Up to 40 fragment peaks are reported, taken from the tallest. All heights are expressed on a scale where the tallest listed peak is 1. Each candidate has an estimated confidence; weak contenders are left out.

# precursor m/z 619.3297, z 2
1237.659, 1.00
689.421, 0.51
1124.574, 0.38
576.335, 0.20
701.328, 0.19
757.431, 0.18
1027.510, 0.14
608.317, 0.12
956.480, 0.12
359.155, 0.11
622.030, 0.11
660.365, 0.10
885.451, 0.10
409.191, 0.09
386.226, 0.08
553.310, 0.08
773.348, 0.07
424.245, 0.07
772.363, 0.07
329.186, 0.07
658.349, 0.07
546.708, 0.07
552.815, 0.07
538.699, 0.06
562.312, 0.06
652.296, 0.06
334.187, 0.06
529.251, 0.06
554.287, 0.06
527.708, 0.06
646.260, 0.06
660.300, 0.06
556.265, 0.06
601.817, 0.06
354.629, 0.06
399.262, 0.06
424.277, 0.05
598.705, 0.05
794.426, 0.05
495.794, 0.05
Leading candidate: LPAAIAPHVFSD (confidence 99%)
Molecular formula: C58H88N14O16 | Monoisotopic mass: 1236.6503 Da | Error: -4.4 ppm | Share of listed intensity explained: 44% | Taxon: Caulobacter vibrioides | Neutral mass: 1236.645 Da
Fragment annotation: 1237.659 -> precursor | 1124.574 -> y11 | 701.328 -> y6 | 1027.510 -> y10 | 956.480 -> y9 | 885.451 -> y8 | 386.226 -> b8++ | 772.363 -> y7 | 552.815 -> b11++ | 334.187 -> int(PHV)

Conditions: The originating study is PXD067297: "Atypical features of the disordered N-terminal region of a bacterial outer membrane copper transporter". The analysed material came from Caulobacter vibrioides NA1000. Experimental condition: strain: NA1000; medium: PYE. Protein digestion was performed with trypsin. Mass spectrometer used: timsTOF Pro.